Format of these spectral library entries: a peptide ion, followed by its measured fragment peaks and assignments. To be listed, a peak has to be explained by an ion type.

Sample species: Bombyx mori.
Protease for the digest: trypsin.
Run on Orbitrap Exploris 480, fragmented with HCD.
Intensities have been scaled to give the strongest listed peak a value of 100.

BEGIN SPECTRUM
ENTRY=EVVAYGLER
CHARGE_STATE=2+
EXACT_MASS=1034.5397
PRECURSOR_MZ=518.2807
* pic 201.124 / 100.0 = a_2
* pic 708.370 / 94.3 = y_6
* pic 807.438 / 80.4 = y_7
* pic 637.332 / 71.9 = y_5
* pic 474.268 / 60.0 = y_4
* pic 175.119 / 47.7 = y_1
* pic 229.119 / 41.9 = b_2
* pic 215.139 / 33.3 = internal LE-28
* pic 310.177 / 32.9 = b_3-18
* pic 136.076 / 29.2 = immonium Y
* pic 211.108 / 14.0 = b_2-18
* pic 243.134 / 13.6 = internal LE
* pic 171.113 / 11.7 = internal VA
* pic 304.161 / 11.5 = y_2
* pic 143.118 / 9.0 = internal VA-28
* pic 381.215 / 6.9 = b_4-18
* pic 328.187 / 6.7 = b_3
* pic 287.135 / 6.0 = y_2-17
* pic 417.247 / 5.7 = y_3
* pic 620.306 / 5.5 = y_5-17
* pic 207.113 / 5.3 = internal AY-28
* pic 457.244 / 5.2 = y_4-17
* pic 292.130 / 4.9 = internal AYG
* pic 319.170 / 4.9 = y_5^2+
* pic 225.124 / 4.7 = internal LE-18
* pic 158.093 / 4.6 = y_1-17
* pic 691.346 / 4.2 = y_6-17
* pic 112.087 / 2.9 = immonium R-17
* pic 235.109 / 2.8 = internal AY
* pic 300.158 / 2.8 = internal GLE
END SPECTRUM
Conf.: 0.90

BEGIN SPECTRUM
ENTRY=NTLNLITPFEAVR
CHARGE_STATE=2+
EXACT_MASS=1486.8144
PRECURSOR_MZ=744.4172
* pic 819.439 / 100.0 = y_7
* pic 932.522 / 91.3 = y_8
* pic 1159.651 / 70.8 = y_10
* pic 718.391 / 63.0 = y_6
* pic 216.098 / 51.8 = b_2
* pic 1045.609 / 39.6 = y_9
* pic 175.120 / 29.5 = y_1
* pic 188.104 / 26.9 = a_2
* pic 228.135 / 24.1 = internal LN
* pic 556.311 / 22.1 = b_5
* pic 311.172 / 20.8 = b_3-18
* pic 198.088 / 20.8 = b_2-18
* pic 329.183 / 20.0 = b_3
* pic 443.224 / 18.9 = b_4
* pic 1272.733 / 17.1 = y_11
* pic 341.219 / 12.0 = internal LNL
* pic 426.198 / 9.3 = b_4-17
* pic 200.140 / 9.1 = internal LN-28
* pic 345.224 / 9.1 = y_3
* pic 1142.623 / 8.8 = y_10-17
* pic 539.283 / 7.6 = b_5-17
* pic 425.214 / 6.9 = b_4-18
* pic 187.145 / 5.7 = internal TL-28
* pic 215.138 / 5.7 = internal TL
* pic 701.369 / 5.4 = y_6-17
* pic 445.209 / 5.0 = internal PFEA
* pic 802.414 / 5.0 = y_7-17
* pic 1143.605 / 4.7 = b_10
END SPECTRUM
Conf.: 0.99

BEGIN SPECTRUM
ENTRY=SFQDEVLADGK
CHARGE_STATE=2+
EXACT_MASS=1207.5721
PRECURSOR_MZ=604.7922
* pic 207.113 / 100.0 = a_2
* pic 204.135 / 25.7 = y_2
* pic 129.103 / 25.6 = y_1-18
* pic 503.285 / 23.6 = y_5
* pic 390.199 / 22.9 = y_4
* pic 147.113 / 19.7 = y_1
* pic 846.422 / 18.5 = y_8
* pic 319.163 / 16.4 = y_3
* pic 235.108 / 15.4 = b_2
* pic 957.458 / 12.7 = y_9-17
* pic 130.087 / 12.5 = y_1-17
* pic 602.353 / 10.9 = y_6
* pic 974.480 / 10.8 = y_9
* pic 344.147 / 8.6 = internal DEV
* pic 731.394 / 7.6 = y_7
* pic 244.091 / 7.1 = internal ADG
* pic 478.738 / 6.6 = y_9-18^2+
* pic 373.135 / 5.8 = internal QDE
* pic 186.125 / 5.8 = y_2-18
END SPECTRUM
Conf.: 0.99

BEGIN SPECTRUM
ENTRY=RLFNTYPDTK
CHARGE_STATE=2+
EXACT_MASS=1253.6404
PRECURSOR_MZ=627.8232
* pic 136.076 / 100.0 = immonium Y
* pic 1007.497 / 80.6 = b_8
* pic 248.161 / 69.5 = y_2
* pic 795.417 / 39.5 = b_6
* pic 147.113 / 34.0 = y_1
* pic 767.423 / 28.3 = a_6
* pic 460.242 / 25.9 = y_4
* pic 632.355 / 22.1 = b_5
* pic 230.150 / 12.7 = y_2-18
* pic 213.088 / 11.9 = internal PD
* pic 991.473 / 8.7 = b_8-17 isotope
* pic 990.470 / 7.9 = b_8-17
* pic 618.821 / 7.8 = precursor-18^2+
* pic 442.231 / 7.3 = y_4-18
* pic 314.135 / 7.2 = internal PDT
* pic 1108.549 / 7.1 = b_9
* pic 531.308 / 5.3 = b_4
* pic 604.361 / 4.0 = a_5
* pic 363.191 / 3.3 = y_3
* pic 615.329 / 3.3 = b_5-17
END SPECTRUM
Conf.: 0.90